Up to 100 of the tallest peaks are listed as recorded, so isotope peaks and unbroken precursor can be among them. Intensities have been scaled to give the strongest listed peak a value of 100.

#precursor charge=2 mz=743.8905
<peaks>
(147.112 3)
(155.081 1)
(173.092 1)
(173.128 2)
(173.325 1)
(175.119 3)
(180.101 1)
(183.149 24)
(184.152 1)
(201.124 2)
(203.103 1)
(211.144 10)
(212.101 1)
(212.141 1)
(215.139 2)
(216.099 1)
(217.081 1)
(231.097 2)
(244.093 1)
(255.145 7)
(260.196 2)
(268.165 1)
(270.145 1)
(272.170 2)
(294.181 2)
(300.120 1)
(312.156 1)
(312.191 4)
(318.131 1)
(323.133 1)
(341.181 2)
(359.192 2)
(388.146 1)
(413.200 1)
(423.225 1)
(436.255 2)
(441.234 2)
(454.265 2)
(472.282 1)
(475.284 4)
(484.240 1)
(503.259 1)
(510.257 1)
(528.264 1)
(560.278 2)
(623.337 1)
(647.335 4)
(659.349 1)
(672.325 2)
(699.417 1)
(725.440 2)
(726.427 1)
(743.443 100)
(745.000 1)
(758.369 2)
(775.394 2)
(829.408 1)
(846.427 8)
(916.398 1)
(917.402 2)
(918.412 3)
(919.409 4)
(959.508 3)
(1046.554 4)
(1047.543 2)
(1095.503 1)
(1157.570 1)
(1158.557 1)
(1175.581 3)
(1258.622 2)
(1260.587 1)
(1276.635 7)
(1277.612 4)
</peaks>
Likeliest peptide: PITESLAQGDNTIK
Match confidence: confident, 99%
Other possibilities: none found
Elemental formula: C63H107N17O24
Bonds covered: 10 of 13
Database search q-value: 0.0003
Protein: WD repeat-containing protein 72 (WDR72, Q3MJ13)
Taxon: Homo sapiens
Measured neutral mass: 1485.766 Da
Residues the ladder does not order: P1-I2, G9-D10, N11-T12
Identified fragments: y1 147.112 | int(SL-CO) 173.128 | a2 183.149 | a2 isotope 184.152 | int(SL) 201.124 | int(TE-CO) 203.103 | b2 211.144 | int(IT) 215.139 | int(NT) 216.099 | int(ES) 217.081 | int(TE) 231.097 | y2 260.196 | b3-H2O 294.181 | int(TES-H2O) 300.120 | b3 312.191 | int(TES) 318.131 | int(GDNT) 388.146 | b4-H2O 423.225 | b4 441.234 | y4 475.284 | b5-H2O 510.257 | b5 528.264 | b6-H2O 623.337 | y6 647.335 | y7-NH3 758.369 | y7 775.394 | y8-NH3 829.408 | y8 846.427 | y9 959.508 | y10 1046.554 | y11-H2O 1157.570 | y11-NH3 1158.557 | y11 1175.581 | y12-H2O 1258.622 | y12 1276.635

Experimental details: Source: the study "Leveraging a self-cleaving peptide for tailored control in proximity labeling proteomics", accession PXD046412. The sample under study is from Homo sapiens. Conditions of this sample: material: cells; extract: streptavidin pull-down of biotinylated proteins. Enzyme: trypsin. The instrument in this experiment was Q Exactive HF. Fragments with a clear isotope pattern were recalculated as singly charged ions.